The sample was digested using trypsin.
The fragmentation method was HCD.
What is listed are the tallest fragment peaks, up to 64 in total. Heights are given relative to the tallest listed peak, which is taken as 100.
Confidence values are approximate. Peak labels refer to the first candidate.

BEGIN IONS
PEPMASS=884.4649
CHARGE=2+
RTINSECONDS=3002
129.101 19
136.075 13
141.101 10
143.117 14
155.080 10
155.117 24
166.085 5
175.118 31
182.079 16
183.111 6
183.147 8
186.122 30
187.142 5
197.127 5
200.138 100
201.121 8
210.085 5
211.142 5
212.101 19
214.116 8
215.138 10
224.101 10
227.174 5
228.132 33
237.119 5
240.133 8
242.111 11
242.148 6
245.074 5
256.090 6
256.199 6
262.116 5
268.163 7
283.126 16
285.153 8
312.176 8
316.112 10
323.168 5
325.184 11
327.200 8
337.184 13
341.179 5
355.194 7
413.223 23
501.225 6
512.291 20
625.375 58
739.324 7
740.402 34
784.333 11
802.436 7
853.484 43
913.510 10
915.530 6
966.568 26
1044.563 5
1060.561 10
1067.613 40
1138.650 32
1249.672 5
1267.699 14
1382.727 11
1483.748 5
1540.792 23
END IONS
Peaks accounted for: 175.118 [y1 +R], 312.176 [y2 +H], 413.223 [y3 +T], 512.291 [y4 +V], 625.375 [y5 +I], 740.402 [y6 +D], 853.484 [y7 +I], 966.568 [y8 +I], 1067.613 [y9 +T], 1138.650 [y10 +A], 1267.699 [y11 +E], 1382.727 [y12 +D], 1540.792 [y14 +GT], 228.132 [b2 +(+57.02)-GI], 285.153 [b3 +G], 501.225 [b5 +TD], 1249.672 [y11-H2O], 200.138 [a2], 183.111 [internal VT-H2O], 187.142 [internal TI-CO], 197.127 [internal TI-H2O], 201.121 [internal VT], 215.138 [internal TI], 227.174 [internal II], 245.074 [internal DE], 316.112 [internal DEA]
Best candidate: (+57.02)-GIGTDEATIIDIVTHR (moderate)
Neutral mass: 1766.915 Da